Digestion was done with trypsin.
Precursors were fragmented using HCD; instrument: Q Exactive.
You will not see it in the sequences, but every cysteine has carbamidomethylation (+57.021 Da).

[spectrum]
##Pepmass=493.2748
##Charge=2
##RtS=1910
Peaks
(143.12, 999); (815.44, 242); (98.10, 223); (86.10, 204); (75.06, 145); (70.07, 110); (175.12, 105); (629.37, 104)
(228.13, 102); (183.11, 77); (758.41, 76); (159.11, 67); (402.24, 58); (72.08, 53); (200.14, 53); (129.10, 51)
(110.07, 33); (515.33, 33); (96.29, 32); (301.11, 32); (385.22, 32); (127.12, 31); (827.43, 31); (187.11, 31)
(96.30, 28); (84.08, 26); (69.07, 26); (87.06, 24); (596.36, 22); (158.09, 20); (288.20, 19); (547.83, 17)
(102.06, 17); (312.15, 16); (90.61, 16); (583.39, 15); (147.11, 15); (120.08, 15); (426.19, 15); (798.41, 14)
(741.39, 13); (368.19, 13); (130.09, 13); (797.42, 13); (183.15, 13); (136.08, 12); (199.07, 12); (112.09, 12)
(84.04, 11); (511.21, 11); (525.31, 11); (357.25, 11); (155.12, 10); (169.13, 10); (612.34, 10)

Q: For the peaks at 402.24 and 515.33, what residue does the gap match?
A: The two peaks differ by 113.09; this matches leucine or isoleucine (L/I), residue mass 113.08.

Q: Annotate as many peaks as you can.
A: 175.12: y1 | 402.24: y3 | 515.33: y4 | 629.37: y5 | 758.41: y6 | 228.13: b2 | 158.09: y1-NH3 | 385.22: y3-NH3 | 612.34: y5-NH3 | 741.39: y6-NH3 | 200.14: a2 | 72.08: imm(V) | 84.04: imm(E-H2O) | 86.10: imm(L/I) | 87.06: imm(N) | 102.06: imm(E) | 112.09: imm(R-NH3)

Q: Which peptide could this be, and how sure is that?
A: INENLVQR
Match probability: 0.98

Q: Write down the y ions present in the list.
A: y1, y3, y4, y5 and y6.

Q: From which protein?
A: Serine transporter (dlsT, Q8XAF5), residues 360 to 367.

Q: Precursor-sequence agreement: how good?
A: The theoretical value, m/z 493.2749, yields a relative error of -0.2 ppm.

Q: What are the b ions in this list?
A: b2.